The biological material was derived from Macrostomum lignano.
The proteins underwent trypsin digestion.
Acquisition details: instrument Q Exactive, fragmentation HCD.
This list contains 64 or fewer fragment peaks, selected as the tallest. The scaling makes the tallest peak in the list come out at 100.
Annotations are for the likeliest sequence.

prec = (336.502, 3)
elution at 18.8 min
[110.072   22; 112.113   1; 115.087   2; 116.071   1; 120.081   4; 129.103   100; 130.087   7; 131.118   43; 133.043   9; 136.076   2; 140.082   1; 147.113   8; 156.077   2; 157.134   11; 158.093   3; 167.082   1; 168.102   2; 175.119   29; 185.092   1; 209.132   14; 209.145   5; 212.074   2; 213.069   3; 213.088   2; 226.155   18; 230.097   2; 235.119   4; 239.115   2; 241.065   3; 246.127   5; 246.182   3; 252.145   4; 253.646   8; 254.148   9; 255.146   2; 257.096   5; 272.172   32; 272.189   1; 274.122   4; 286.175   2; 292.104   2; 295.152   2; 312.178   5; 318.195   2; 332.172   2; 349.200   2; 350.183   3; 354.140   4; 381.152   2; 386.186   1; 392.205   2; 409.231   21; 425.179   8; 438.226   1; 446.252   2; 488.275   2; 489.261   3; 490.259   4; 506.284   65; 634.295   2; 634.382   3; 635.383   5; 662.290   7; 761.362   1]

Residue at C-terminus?
R, arginine.

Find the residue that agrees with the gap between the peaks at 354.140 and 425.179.
The match is alanine (A): gap 71.039, residue mass 71.037.

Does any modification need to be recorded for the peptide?
No, none to report.

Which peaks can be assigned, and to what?
272.172 is y_2 | 175.119 is y_1 | 110.072 is imm H | 425.179 is b_4 | 354.140 is b_3 | 158.093 is y_1-NH3 | 239.115 is b_2 | 255.146 is y_2-NH3

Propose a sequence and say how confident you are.
HTDAVPDPR
Match probability: 95%
Competing matches: none found

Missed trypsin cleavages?
No.